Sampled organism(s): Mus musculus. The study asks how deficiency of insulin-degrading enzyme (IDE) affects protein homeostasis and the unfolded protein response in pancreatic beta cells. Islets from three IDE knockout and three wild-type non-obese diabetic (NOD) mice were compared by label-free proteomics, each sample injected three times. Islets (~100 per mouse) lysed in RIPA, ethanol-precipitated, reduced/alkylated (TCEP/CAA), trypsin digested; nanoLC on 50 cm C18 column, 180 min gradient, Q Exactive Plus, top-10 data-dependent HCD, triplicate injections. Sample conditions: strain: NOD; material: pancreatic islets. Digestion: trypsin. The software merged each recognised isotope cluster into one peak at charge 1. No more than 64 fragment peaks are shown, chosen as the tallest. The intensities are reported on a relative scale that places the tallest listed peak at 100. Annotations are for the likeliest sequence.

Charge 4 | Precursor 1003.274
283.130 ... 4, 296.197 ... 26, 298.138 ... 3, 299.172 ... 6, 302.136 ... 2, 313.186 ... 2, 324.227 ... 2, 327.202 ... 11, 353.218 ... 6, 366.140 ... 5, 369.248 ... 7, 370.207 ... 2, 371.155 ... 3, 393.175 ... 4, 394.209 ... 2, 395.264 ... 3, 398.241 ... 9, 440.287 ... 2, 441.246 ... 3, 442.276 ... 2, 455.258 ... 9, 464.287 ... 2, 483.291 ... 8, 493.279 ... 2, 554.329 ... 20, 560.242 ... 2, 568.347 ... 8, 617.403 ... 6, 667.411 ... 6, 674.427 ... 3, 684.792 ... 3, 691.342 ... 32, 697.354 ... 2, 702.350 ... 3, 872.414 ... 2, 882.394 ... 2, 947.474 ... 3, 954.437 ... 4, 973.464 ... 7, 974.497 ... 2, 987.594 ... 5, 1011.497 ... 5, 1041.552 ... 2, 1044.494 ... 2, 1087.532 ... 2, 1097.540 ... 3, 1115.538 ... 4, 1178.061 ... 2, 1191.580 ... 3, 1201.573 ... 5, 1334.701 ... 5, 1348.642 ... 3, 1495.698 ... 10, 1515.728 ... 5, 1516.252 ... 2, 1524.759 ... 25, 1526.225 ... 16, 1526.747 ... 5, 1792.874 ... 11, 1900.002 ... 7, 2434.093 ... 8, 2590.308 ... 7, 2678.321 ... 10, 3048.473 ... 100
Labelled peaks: internal VPV = 296.197, internal AAGV = 299.172, internal IAAG = 313.186, internal PII = 324.227, internal AIAA = 327.202, internal GVPV = 353.218, b4 = 369.248, internal PGTD = 371.155, internal VPVV = 395.264, b5 = 440.287, b7 = 568.347, y5 = 617.403, b8 = 667.411, y27-H2O(2+) = 1515.728, y27(2+) = 1524.759, y23 = 2678.321, y27 = 3048.473
Assignment: AIAIAAGVPVVPGTDSPISSLHEAH(+57.02)EFSNTYGFPIIFK - speculative; AIAIAAGVPVVPGTDSPISSLH(+57.02)EAHEFSNTYGFPIIFK - speculative; AIAIAAGVPVVPGTDSPISSLHEAHE(+57.02)FSNTYGFPIIFK - speculative; AIAIAAGVPVVPGTDSPISSLHE(+57.02)AHEFSNTYGFPIIFK - speculative
The site of the modification is ambiguous.